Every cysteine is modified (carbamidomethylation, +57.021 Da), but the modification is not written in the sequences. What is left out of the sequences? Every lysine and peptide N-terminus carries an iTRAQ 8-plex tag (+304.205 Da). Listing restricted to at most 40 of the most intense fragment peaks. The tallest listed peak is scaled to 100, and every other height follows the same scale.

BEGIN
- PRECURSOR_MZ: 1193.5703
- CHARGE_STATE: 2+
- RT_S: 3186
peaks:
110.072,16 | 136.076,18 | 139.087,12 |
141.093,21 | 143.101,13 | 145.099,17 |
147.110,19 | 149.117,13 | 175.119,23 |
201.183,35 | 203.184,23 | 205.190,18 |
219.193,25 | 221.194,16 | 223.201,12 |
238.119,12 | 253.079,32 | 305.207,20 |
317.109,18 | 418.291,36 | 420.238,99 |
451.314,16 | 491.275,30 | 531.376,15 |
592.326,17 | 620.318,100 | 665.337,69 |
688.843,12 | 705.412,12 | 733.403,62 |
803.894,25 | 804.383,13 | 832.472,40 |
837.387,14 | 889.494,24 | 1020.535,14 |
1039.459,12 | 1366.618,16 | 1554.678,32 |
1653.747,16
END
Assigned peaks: y1 +R at 175.12, y6 at 665.34, y8 +GD at 837.39, y10 +AM at 1039.46, y13 +AQQ at 1366.62, y15 +GM at 1554.68, y16 +V at 1653.75, b1 +D at 420.24, b2 +A at 491.28, b3 +E at 620.32, b4 +I at 733.40, b5 +V at 832.47, b6 +G at 889.49, b7 +M at 1020.54, a3 at 592.33, a4 at 705.41
Proposed sequence: DAEIVGMAQQAMGDSQFGAR
Confidence: 99%
Modifications: only the fixed ones | Elemental formula: C92[13C]7H160N29[15N]O34S2 | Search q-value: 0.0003 | From protein: Putative myosin heavy chain, non-muscle-like (C7M84_023302, A0A3R7MQU7) | Organism: Penaeus vannamei | Residues whose order the peaks leave open: A8-Q10, A11-M12, G13-D14, S15-A19

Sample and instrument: The specimen is from Penaeus vannamei. Sample details: material: hepatopancreas; treatment: white spot syndrome virus infection; time: 12 h post infection. Digestion was done with trypsin. Note that the instrument was Q Exactive HF.